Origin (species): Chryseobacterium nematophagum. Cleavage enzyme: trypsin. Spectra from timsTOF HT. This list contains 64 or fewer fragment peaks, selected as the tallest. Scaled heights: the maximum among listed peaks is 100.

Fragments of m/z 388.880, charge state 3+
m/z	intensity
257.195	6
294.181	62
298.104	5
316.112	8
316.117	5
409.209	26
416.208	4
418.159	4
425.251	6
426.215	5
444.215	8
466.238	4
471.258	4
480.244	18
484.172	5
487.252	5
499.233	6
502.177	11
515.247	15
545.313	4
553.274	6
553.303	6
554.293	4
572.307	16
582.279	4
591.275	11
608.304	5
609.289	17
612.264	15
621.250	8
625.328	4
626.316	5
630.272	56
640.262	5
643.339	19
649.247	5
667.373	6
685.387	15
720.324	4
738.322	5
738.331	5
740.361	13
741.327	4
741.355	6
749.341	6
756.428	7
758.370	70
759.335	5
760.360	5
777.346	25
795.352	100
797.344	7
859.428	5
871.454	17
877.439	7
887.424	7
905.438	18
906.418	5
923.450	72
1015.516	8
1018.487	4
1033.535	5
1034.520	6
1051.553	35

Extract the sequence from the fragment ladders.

A neutral mass of 1163.618 Da follows from the precursor at m/z 388.880 with charge 3+.

y ladder (C-terminus first), start = water + proton (19.018):
y2 294.181: +275.163 = possibly F + K
y3 409.209: +115.028 = D
y4 480.244: +71.035 = A
y5 609.289: +129.045 = E
y6 738.331: +129.042 = E
y7 795.352: +57.021 = G
y8 923.450: +128.098 = K
y9 1051.553: +128.103 = K
End of the y ladder to MH+: 113.07 = L/I

Stepping through the b ions from the N-terminus, beginning from a proton (1.007):
b ion 685.387: +684.380 = a stretch that the mass alone does not identify
b ion 756.428: +71.041 = A
b ion 871.454: +115.026 = D
MH+ minus water minus the last b ion: 275.16 = possibly F + K

From these steps alone: LKKGEEAD{275.163}. Read L as L or I.

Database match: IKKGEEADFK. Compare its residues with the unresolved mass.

275.163 Da is FK, whose residues add up to 275.163.
The whole peptide comes to 1163.619 Da, against 1163.618 measured.

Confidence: secure
Ion assignments: 294.181 is y2; 409.209 is y3; 480.244 is y4; 609.289 is y5; 738.331 is y6; 795.352 is y7; 923.450 is y8; 1051.553 is y9; 685.387 is b6; 756.428 is b7; 871.454 is b8; 591.275 is y5-H2O; 720.324 is y6-H2O; 777.346 is y7-H2O; 905.438 is y8-H2O; 906.418 is y8-NH3; 1033.535 is y9-H2O; 1034.520 is y9-NH3; 667.373 is b6-H2O; 257.195 is internal-KK; 298.104 is internal-GEE-H2O; 316.112 is internal-GEE